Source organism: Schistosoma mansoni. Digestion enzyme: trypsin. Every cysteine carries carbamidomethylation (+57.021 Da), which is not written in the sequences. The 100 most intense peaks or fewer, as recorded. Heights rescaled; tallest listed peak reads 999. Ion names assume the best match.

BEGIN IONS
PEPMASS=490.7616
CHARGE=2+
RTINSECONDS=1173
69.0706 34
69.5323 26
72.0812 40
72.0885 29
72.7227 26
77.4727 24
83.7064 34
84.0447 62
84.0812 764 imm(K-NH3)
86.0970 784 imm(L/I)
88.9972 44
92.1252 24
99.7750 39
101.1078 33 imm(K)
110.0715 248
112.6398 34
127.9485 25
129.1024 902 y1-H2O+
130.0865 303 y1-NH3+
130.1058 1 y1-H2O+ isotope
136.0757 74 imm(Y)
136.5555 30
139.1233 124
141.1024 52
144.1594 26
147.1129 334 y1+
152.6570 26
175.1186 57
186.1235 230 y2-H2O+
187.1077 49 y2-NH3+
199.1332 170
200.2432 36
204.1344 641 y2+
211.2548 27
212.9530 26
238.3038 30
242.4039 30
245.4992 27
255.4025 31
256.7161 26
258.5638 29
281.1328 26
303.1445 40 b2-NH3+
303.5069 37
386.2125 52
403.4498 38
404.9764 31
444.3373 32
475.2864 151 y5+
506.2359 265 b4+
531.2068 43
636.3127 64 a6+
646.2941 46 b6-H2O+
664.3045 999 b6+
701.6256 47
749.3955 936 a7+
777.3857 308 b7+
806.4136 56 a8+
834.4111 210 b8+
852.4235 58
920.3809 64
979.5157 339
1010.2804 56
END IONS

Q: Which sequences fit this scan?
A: YRADTGIGK
Probability: 0.95
Other contenders: none

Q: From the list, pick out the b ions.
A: b4, b6, b7 and b8.

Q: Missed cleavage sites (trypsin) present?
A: missed=1; after R2.

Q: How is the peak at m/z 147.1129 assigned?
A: For m/z 147.1129, the assignment is y1+: the last residue (K), charge 1+.